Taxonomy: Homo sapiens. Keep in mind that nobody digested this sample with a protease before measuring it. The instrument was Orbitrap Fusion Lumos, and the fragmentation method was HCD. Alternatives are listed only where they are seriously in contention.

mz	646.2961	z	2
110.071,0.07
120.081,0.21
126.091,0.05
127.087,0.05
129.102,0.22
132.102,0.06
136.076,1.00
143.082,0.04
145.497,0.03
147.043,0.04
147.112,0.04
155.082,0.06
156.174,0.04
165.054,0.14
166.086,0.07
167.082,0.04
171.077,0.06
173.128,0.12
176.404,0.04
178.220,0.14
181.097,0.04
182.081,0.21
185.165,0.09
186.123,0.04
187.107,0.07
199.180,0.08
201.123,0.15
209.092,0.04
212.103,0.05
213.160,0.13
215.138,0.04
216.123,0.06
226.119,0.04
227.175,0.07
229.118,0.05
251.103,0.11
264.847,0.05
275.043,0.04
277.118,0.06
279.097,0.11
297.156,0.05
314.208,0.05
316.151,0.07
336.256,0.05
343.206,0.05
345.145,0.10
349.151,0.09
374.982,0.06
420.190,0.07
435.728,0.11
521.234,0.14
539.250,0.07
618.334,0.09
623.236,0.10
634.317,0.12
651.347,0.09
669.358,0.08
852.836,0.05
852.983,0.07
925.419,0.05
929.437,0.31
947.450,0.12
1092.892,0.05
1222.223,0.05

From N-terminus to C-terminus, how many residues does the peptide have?
It has 11 residues.

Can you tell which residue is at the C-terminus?
Tyrosine (Y).

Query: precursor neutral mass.
Computed: 1290.578 Da. Method: (m/z − 1.00728) × 2.

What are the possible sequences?
QPASATLYDYY
Estimated confidence: 99%
Other candidates: none

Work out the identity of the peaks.
136.076: imm. Y
182.081: y1
209.092: b2-NH3
226.119: b2
297.156: b3
345.145: y2
539.250: b6-NH3
623.236: y4
651.347: b7-H2O
669.358: b7
929.437: b9-H2O
947.450: b9